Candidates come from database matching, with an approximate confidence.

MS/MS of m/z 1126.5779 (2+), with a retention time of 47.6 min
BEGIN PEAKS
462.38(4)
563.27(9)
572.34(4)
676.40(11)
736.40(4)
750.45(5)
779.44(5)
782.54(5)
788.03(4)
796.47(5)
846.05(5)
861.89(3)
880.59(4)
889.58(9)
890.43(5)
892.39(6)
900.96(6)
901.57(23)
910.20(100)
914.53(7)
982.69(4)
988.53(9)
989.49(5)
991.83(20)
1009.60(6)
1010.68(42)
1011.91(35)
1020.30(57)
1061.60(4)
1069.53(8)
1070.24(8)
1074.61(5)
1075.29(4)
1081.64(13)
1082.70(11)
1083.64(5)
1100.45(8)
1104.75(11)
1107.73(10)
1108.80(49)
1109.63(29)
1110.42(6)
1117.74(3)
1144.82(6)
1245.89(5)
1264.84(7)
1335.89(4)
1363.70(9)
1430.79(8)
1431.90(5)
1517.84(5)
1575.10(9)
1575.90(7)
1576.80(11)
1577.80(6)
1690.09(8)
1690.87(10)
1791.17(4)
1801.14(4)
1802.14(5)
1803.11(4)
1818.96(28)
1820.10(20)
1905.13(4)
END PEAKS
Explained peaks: 910.20 = y19++ | 1020.30 = y21++ | 1818.96 = y19 | 991.83 = y20++ | 1820.10 = y19 isotope | 676.40 = y7 | 1576.80 = b16 | 889.58 = y10 | 988.53 = y11 | 1363.70 = b13 | 563.27 = y6 | 1069.53 = y22++ | 1690.09 = b17 | 1430.79 = y15 | 1577.80 = b16 isotope | 900.96 = y19-H2O++ | 1144.82 = y12 | 1431.90 = y15 isotope | 750.45 = y16-H2O++ | 1517.84 = y16 | 890.43 = y10 isotope | 788.03 = y17++ | 1905.13 = b19 | 462.38 = y5 | 1117.74 = p-H2O++
Rank 1: NVGYPFGSGQTRVGGVLTNGSGK (0.99)
Modifications: none | Molecular formula: C97H154N30O32 | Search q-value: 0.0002 | Protein match: Porin (BAE27_08655, A0A1E7YM41) | Protein's organism: Acidithiobacillus caldus

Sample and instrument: Organism of origin: Acidithiobacillus caldus. Protein cleavage by trypsin. Acquisition details: instrument LTQ Orbitrap Elite, fragmentation CID. Fragment masses are of low resolution, good to about 0.5 m/z.